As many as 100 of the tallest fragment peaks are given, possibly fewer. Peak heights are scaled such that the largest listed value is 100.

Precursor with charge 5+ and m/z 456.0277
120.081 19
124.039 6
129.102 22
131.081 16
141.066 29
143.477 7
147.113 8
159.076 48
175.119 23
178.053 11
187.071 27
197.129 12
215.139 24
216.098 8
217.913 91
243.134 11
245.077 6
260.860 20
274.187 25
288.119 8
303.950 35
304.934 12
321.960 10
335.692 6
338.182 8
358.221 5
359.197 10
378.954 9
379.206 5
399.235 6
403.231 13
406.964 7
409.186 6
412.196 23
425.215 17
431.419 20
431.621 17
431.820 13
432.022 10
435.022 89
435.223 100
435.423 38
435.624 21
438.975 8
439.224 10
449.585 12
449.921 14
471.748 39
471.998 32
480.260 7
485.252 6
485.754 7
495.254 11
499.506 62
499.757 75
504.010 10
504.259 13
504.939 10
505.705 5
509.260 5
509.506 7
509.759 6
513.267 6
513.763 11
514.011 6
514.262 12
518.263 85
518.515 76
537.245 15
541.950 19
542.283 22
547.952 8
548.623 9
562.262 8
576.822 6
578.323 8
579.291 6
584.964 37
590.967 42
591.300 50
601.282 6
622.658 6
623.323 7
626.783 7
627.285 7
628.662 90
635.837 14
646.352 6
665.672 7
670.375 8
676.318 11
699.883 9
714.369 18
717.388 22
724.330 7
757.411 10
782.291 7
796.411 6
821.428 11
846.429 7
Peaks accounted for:
  175.119 y1+ +R
  274.187 y2+ +V
  403.231 y3+ +E
  646.352 y5+ +KD
  717.388 y6+ +A
  359.197 y6++
  846.429 y7+ +E
  480.260 y8++ +L
  159.076 b2+ +TG
  288.119 b3+ +E
  537.245 b9++
  471.748 y8-NH3++
  141.066 b2-H2O+
  131.081 a2+
ID: TGELEENK(+57.02)DIMLEAKDEVR [unlikely, 25%]; alternatively TGELEENKD(+57.02)IMLEAKDEVR [unlikely, 10%]; alternatively TGELE(+57.02)ENKDIMLEAKDEVR [unlikely, 10%]; alternatively TGELEE(+57.02)NKDIMLEAKDEVR [unlikely, 10%]

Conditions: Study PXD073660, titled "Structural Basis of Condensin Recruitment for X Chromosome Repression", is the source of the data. The sample was obtained from Caenorhabditis elegans. Recorded for this sample: treatment: BS3 cross-linking; dose: 0.5 mM BS3; extract: in-gel trypsin digest of cross-linked bands. Protein digestion was performed with trypsin. Acquisition was done on Orbitrap Ascend.